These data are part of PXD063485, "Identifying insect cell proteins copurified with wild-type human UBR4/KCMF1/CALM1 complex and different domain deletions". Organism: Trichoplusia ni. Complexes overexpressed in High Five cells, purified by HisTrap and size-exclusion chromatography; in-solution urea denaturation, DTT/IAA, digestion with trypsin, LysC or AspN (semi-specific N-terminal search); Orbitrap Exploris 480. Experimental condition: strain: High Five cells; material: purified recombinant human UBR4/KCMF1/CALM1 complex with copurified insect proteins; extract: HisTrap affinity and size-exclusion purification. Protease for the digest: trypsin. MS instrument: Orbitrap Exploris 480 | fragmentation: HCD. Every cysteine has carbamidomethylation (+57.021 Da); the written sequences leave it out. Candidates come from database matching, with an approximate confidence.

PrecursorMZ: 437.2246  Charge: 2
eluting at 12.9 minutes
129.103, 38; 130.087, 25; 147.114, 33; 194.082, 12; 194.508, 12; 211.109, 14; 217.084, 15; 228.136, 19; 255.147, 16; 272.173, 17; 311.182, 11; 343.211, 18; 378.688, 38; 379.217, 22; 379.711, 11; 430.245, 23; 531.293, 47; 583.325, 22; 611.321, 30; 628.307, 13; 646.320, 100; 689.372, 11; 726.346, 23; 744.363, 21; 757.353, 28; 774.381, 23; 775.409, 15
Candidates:
* VQDTSAPR [very strong, 99%]
Formula: C35H60N12O14
Precursor error: -0.6 ppm
Matched intensity: 57%
Neutral mass: 872.435 Da
What each peak is: 272.173 (y_2 +PR); 343.211 (y_3 +A); 430.245 (y_4 +S); 531.293 (y_5 +T); 646.320 (y_6 +D); 774.381 (y_7 +Q); 228.136 (b_2 +VQ); 255.147 (y_2-NH3); 628.307 (y_6-H2O); 757.353 (y_7-NH3); 378.688 (y_7-H2O++); 211.109 (b_2-NH3); 217.084 (int. DT)